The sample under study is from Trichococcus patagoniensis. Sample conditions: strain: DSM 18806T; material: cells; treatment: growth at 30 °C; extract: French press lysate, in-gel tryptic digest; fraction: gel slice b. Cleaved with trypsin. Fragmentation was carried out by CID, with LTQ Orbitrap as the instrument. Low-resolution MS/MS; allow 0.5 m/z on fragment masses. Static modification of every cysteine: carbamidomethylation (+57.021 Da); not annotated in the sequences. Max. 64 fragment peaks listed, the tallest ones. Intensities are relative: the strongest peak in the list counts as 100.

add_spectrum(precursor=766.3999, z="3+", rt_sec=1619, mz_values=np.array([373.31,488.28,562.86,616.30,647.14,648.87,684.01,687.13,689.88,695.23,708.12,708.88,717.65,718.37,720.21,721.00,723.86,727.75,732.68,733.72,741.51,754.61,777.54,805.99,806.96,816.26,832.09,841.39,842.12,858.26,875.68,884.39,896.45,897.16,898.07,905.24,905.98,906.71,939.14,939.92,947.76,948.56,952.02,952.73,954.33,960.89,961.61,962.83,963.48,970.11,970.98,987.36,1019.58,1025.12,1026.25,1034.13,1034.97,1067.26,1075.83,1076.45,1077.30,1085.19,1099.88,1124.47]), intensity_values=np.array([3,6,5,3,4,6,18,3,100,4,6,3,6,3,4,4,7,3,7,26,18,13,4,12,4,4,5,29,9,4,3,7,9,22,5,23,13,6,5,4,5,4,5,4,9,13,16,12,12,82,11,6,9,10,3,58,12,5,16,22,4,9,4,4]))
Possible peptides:
* VMKEQAEGQATHEELKDLLK | 0.99
Mods: none; Molecular formula: C98H165N27O34S; Calculated monoisotopic mass: 2296.1733 Da; Error: +2.0 ppm; Bonds covered: 9 of 19; Source protein: Argininosuccinate synthase (argG, A0A2T5IMJ8); Taxon: Trichococcus patagoniensis; Stretches of unproven order: E4-A6, G8-Q9, A10-D17
Identified fragments:
| m/z | ion |
|---|---|
| 689.88 | y18+++ |
| 970.11 | y17++ |
| 1034.13 | y18++ |
| 841.39 | y15++ or b15++ |
| 733.72 | y19+++ |
| 905.24 | y16++ or b16++ |
| 1076.45 | b19++ |
| 741.51 | y13++ |
| 805.99 | y14++ |
| 1025.12 | y18-H2O++ |
| 1019.58 | b18++ |
| 896.45 | b16-H2O++ or y16-H2O++ |
| 648.87 | y11++ |
| 816.26 | b7+ |
| 373.31 | y3+ |